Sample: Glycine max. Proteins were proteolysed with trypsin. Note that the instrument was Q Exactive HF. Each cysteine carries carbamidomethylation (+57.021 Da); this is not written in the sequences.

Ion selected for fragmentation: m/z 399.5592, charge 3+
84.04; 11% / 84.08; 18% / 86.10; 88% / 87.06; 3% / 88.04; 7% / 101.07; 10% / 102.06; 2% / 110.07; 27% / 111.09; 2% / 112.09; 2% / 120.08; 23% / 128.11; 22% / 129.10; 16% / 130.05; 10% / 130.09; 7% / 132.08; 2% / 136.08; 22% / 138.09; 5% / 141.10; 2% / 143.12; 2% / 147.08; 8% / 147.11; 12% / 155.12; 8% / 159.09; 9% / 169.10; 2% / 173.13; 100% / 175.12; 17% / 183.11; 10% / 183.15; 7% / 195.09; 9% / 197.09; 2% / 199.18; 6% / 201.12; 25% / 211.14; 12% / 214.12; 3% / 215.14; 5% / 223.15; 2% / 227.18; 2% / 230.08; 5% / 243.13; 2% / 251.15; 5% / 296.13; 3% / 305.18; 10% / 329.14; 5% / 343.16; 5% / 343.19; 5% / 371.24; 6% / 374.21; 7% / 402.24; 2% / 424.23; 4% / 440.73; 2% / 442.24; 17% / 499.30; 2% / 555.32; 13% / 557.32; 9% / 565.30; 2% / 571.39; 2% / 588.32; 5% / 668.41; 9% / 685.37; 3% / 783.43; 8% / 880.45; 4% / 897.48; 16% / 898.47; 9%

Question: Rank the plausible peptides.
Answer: VTVNDILHGTK [confident, 99%]

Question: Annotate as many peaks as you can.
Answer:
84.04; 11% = n/a / 84.08; 18% = imm. K-17 / 86.10; 88% = imm. L/I / 87.06; 3% = imm. N / 88.04; 7% = imm. D / 101.07; 10% = n/a / 102.06; 2% = n/a / 110.07; 27% = imm. H / 111.09; 2% = n/a / 112.09; 2% = n/a / 120.08; 23% = n/a / 128.11; 22% = n/a / 129.10; 16% = y1-18 / 130.05; 10% = n/a / 130.09; 7% = y1-17 / 132.08; 2% = n/a / 136.08; 22% = n/a / 138.09; 5% = n/a / 141.10; 2% = n/a / 143.12; 2% = n/a / 147.08; 8% = n/a / 147.11; 12% = y1 / 155.12; 8% = n/a / 159.09; 9% = n/a / 169.10; 2% = n/a / 173.13; 100% = a2 / 175.12; 17% = n/a / 183.11; 10% = b2-18 / 183.15; 7% = n/a / 195.09; 9% = internal HG / 197.09; 2% = n/a / 199.18; 6% = internal IL-28 / 201.12; 25% = b2 / 211.14; 12% = n/a / 214.12; 3% = internal VN / 215.14; 5% = n/a / 223.15; 2% = internal LH-28 / 227.18; 2% = internal IL / 230.08; 5% = internal ND / 243.13; 2% = n/a / 251.15; 5% = internal LH / 296.13; 3% = internal HGT / 305.18; 10% = y3 / 329.14; 5% = internal VND / 343.16; 5% = internal NDI / 343.19; 5% = n/a / 371.24; 6% = n/a / 374.21; 7% = n/a / 402.24; 2% = n/a / 424.23; 4% = y4-18 / 440.73; 2% = y8-17(2+) / 442.24; 17% = y4 / 499.30; 2% = n/a / 555.32; 13% = y5 / 557.32; 9% = n/a / 565.30; 2% = n/a / 571.39; 2% = n/a / 588.32; 5% = n/a / 668.41; 9% = y6 / 685.37; 3% = n/a / 783.43; 8% = y7 / 880.45; 4% = y8-17 / 897.48; 16% = y8 / 898.47; 9% = n/a

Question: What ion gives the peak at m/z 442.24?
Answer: m/z 442.24 = y4; the last 4 residues (HGTK), charge 1+.

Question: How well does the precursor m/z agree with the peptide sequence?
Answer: The mass error is -0.3 ppm, as the calculated m/z is 399.5593.